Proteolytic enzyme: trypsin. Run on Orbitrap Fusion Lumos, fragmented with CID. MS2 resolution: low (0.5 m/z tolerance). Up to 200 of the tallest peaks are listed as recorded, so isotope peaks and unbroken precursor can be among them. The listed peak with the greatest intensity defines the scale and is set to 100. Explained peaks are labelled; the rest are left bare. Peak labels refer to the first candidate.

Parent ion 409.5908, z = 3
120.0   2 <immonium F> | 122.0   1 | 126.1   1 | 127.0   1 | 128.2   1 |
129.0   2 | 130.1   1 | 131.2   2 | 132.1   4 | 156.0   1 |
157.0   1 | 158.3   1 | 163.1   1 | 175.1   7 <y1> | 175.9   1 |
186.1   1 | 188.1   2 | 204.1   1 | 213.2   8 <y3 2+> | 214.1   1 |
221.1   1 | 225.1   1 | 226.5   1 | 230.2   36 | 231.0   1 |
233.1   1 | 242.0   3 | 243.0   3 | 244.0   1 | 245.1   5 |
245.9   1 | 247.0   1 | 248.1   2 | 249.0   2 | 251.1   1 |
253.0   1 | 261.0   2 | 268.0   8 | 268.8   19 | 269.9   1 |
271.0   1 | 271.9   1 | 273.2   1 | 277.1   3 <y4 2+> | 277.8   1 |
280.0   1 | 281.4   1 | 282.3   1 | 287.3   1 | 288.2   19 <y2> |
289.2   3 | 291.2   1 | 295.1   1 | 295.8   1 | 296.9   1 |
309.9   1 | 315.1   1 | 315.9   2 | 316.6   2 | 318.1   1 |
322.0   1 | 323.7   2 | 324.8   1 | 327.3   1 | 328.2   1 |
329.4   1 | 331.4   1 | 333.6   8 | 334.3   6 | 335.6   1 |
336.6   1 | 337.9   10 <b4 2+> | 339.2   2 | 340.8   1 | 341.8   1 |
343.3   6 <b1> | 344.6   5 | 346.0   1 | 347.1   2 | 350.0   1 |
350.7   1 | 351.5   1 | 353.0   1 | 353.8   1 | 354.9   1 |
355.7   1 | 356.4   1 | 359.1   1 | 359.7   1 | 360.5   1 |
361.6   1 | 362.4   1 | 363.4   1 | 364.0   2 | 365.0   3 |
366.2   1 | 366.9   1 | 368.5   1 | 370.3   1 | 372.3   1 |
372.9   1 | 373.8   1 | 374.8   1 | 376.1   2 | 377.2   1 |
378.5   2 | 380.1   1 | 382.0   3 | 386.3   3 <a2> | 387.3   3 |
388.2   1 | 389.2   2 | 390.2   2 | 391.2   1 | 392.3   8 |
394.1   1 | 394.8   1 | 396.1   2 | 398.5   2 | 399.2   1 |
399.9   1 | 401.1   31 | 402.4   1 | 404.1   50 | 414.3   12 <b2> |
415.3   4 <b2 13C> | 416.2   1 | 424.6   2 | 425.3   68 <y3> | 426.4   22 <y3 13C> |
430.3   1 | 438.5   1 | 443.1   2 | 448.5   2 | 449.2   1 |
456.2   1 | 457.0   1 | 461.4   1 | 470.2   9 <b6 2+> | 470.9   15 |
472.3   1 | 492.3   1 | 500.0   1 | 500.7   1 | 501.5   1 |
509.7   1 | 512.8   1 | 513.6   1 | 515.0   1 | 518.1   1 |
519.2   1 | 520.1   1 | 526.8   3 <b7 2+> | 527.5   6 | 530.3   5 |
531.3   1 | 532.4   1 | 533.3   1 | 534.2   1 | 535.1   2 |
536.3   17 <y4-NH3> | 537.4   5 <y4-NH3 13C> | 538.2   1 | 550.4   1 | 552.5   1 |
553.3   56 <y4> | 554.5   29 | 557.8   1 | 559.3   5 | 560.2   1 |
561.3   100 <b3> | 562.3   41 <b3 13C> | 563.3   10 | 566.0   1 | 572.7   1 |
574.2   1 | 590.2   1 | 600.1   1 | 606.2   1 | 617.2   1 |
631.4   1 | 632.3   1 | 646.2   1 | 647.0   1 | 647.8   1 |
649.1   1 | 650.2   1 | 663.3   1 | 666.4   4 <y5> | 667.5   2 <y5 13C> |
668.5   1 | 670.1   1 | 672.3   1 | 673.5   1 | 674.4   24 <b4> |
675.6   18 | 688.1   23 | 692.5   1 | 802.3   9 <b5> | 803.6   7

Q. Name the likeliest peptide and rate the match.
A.
- (tmt)-LAFIQHLR (almost certain)

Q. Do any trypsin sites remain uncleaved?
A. There are none.

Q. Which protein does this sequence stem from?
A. Microsomal triglyceride transfer protein large subunit (Mttp, O08601), residues 330 to 337.

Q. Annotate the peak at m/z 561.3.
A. At m/z 561.3 the ion is b3, which denotes the first 3 residues (LAF), charge 1+.

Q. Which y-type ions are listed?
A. y1, y2, y3, y4 and y5.